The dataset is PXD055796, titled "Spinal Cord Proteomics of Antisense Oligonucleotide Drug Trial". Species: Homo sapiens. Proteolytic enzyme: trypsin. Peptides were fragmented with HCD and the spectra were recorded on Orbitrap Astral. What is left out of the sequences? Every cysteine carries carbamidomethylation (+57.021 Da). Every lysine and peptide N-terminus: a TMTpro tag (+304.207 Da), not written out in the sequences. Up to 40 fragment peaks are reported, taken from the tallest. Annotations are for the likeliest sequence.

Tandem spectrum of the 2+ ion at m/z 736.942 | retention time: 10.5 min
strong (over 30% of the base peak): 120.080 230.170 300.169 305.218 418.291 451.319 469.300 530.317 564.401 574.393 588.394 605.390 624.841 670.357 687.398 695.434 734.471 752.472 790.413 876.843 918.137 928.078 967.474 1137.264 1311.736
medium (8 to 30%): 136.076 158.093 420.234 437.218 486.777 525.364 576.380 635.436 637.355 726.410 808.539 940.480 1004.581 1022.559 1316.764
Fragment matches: y1 = 451.319; y2 = 564.401; a3 = 637.355; y3 = 695.434; y4 = 808.539; b6 = 1022.559
Leading candidate: SSWLMLK (confidence 0.55); else SLCIPFK (confidence 0.35)
Different peptides fit this precursor.